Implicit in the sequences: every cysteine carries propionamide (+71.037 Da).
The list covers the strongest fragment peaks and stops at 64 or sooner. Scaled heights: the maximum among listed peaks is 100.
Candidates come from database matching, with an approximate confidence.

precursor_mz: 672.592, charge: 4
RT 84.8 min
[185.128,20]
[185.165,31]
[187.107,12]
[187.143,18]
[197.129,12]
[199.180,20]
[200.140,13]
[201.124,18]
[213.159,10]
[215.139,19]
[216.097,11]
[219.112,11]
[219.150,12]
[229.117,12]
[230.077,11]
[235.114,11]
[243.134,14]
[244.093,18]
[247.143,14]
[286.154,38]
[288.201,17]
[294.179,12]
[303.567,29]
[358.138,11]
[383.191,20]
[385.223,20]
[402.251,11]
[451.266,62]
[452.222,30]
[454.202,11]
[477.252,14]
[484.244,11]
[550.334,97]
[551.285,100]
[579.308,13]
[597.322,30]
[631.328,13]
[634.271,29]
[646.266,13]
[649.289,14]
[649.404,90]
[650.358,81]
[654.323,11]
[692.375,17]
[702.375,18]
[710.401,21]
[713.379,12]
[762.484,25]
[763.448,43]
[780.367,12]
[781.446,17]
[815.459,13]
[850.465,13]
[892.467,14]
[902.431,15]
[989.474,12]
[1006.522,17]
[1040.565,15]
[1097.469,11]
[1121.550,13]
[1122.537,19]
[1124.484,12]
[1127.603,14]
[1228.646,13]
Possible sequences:
* TPVADLLASFNDQSTSDYLVVYLR - high
Modified residues: none; Formula: C121H187N29O40; Bond coverage: 12 of 23; Protein: Ubiquitin thioesterase (OTUB1, Q3T0Y1); Neutral mass: 2686.339 Da
Assigned peaks:
[185.128,20] = ?
[185.165,31] = ?
[187.107,12] = ?
[187.143,18] = ?
[197.129,12] = ?
[199.180,20] = ?
[200.140,13] = ?
[201.124,18] = ?
[213.159,10] = ?
[215.139,19] = ?
[216.097,11] = ?
[219.112,11] = ?
[219.150,12] = ?
[229.117,12] = ?
[230.077,11] = ?
[235.114,11] = ?
[243.134,14] = ?
[244.093,18] = ?
[247.143,14] = ?
[286.154,38] = ?
[288.201,17] = y2
[294.179,12] = ?
[303.567,29] = ?
[358.138,11] = ?
[383.191,20] = int PVAD
[385.223,20] = ?
[402.251,11] = ?
[451.266,62] = y3
[452.222,30] = ?
[454.202,11] = ?
[477.252,14] = ?
[484.244,11] = b5
[550.334,97] = y4
[551.285,100] = ?
[579.308,13] = b6-H2O
[597.322,30] = b6
[631.328,13] = ?
[634.271,29] = ?
[646.266,13] = ?
[649.289,14] = ?
[649.404,90] = y5
[650.358,81] = ?
[654.323,11] = ?
[692.375,17] = ?
[702.375,18] = ?
[710.401,21] = b7
[713.379,12] = y12-H2O++
[762.484,25] = y6
[763.448,43] = b8-H2O
[780.367,12] = ?
[781.446,17] = b8
[815.459,13] = ?
[850.465,13] = b9-H2O
[892.467,14] = ?
[902.431,15] = ?
[989.474,12] = y17++
[1006.522,17] = ?
[1040.565,15] = y8
[1097.469,11] = ?
[1121.550,13] = ?
[1122.537,19] = ?
[1124.484,12] = ?
[1127.603,14] = y9
[1228.646,13] = y10
Probably mixed in: VWVMYTLDGGELVVNYR, charge 3, m/z 672.01; its peaks: 286.154: b2, 385.223: b3, 452.222: y3, 650.358: y5, 780.367: b6, 1006.522: y9, 1121.550: y10

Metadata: The sample under study is from Bos taurus. Sample conditions: strain: German Holstein; material: kidney cortex and medulla; medium: total mixed ration, 15% crude protein. Proteolysis: trypsin. Which instrument? Q Exactive HF.